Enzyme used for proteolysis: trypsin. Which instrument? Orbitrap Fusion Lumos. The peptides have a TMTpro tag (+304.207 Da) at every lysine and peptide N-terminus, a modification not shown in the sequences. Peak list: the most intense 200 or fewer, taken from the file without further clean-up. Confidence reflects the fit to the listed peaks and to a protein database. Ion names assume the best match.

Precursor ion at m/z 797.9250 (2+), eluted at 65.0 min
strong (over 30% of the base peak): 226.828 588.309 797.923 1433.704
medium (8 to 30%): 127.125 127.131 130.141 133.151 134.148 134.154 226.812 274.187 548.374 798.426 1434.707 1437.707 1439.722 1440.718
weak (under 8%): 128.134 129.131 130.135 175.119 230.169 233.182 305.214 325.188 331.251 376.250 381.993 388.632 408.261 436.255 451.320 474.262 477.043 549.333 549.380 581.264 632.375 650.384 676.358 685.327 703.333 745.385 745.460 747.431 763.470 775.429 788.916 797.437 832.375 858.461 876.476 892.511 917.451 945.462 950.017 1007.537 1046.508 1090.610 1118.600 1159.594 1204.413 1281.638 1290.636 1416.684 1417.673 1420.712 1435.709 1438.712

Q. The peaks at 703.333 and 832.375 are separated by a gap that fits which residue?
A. The gap is 129.042, which matches glutamate (E), residue mass 129.043.

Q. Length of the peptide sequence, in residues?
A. 11 residues.

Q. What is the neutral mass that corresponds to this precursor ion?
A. It is 1593.835 Da, since (m/z − 1.00728) × 2 gives that value.

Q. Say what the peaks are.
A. 797.923 = precursor++ | 588.309 = y(5) | 134.154 = reporter ion | 130.141 = reporter ion | 133.151 = reporter ion | 134.148 = reporter ion | 127.125 = reporter ion | 798.426 = precursor++ iso1 | 127.131 = reporter ion | 274.187 = y(2) | 703.333 = y(6) | 1007.537 = b(6) | 1046.508 = y(9) | 1159.594 = y(10) | 305.214 = whole tag | 128.134 = reporter ion | 175.119 = y(1) | 129.131 = reporter ion | 436.255 = b(1) | 130.135 = reporter ion | 763.470 = b(4) | 650.384 = b(3) | 549.333 = b(2) | 892.511 = b(5) | 1420.712 = b(10) | 408.261 = a(1) | 945.462 = y(8) | 788.916 = precursor-H2O++ | 745.460 = b(4)-H2O | 632.375 = b(3)-H2O | 832.375 = y(7) | 474.262 = y(4) | 685.327 = y(6)-H2O

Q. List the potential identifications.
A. MLTIEDNAEVR [99%]

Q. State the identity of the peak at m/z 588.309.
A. mz=588.309; ion=y(5); description=the last 5 residues (NAEVR), charge 1+